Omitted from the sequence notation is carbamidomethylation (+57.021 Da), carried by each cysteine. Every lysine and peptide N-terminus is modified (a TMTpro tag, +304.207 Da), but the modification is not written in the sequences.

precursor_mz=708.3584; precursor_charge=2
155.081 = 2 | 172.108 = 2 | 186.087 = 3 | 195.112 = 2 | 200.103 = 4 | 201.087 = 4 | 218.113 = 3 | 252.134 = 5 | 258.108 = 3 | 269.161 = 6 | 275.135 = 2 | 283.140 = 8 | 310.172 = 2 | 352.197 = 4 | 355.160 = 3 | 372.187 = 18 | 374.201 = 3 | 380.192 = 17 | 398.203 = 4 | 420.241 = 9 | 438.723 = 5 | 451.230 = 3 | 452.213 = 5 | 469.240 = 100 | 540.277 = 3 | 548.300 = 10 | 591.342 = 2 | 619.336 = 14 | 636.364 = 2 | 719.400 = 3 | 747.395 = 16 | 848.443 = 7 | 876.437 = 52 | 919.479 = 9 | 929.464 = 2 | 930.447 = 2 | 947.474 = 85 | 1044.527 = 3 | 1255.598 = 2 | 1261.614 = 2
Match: DQAQEAPPGQA (99%)
Modifications: only the fixed ones | Molecular formula: C53[13C]7H95N15[15N]2O22 | Precursor mass error: +0.7 ppm | Bonds covered: 9 of 10 | Protein match: Dipeptidyl peptidase 3 (Dpp3, Q3THP1) | Position in protein: 728-738 | Stretches of unproven order: Q10-A11
What each peak is:
ion	m/z
internal PG	155.081
internal GQ	186.087
internal PP	195.112
y2-H2O	200.103
y2-NH3	201.087
y2	218.113
internal PPG	252.134
y3-NH3	258.108
y3	275.135
internal PGQ	283.140
y4-NH3	355.160
y4	372.187
internal PPGQ	380.192
b1	420.241
y5-NH3	452.213
y5	469.240
y6	540.277
b2	548.300
a3	591.342
b3	619.336
a4	719.400
b4	747.395
a5	848.443
b5	876.437
a6	919.479
b6-H2O	929.464
b6-NH3	930.447
b6	947.474
b7	1044.527

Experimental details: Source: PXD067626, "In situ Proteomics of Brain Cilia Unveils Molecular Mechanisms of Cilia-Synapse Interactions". The biological material was derived from Mus musculus. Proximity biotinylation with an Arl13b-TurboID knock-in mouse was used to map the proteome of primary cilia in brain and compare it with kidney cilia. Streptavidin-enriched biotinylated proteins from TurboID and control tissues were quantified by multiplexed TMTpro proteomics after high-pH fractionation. The sample: extract: streptavidin-enriched biotinylated proteins; fraction: fraction 1. Digest: trypsin. The fragmentation method was HCD.